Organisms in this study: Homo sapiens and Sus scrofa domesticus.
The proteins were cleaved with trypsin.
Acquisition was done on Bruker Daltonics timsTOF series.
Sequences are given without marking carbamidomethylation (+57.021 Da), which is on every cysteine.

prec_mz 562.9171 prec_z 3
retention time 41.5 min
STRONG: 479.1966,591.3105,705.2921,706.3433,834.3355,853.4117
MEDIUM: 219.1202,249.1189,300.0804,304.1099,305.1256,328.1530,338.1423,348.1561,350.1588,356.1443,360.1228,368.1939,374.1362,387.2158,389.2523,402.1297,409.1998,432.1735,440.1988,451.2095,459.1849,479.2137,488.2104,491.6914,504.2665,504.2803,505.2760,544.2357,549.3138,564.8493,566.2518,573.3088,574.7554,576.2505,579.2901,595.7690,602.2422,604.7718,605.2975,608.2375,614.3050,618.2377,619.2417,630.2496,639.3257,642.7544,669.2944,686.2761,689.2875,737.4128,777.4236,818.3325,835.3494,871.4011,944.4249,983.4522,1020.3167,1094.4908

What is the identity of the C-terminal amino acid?
Arginine [R].

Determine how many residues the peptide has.
Its length is 14 residues.

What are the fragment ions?
389.2523 → y3 +TLR
504.2803 → y4 +D
591.3105 → y5 +S
706.3433 → y6 +D
853.4117 → y7 +F
604.7718 → y10++ +PEE
669.2944 → y11++ +E
350.1588 → b3 +FAM
479.1966 → b4 +E
576.2505 → b5 +P
705.2921 → b6 +E
834.3355 → b7 +E
573.3088 → y5-H2O
595.7690 → y10-H2O++
356.1443 → internal EPE
618.2377 → internal PEEFD

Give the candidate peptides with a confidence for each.
FAMEPEEFDSDTLR
Conf.: almost certain, 99%

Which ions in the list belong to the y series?
y3, y4, y5, y6, y7, y10 and y11.

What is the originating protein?
Protein disulfide-isomerase A4 (PDIA4, P13667, Homo sapiens), residues 486 to 499.

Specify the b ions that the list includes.
b3, b4, b5, b6 and b7.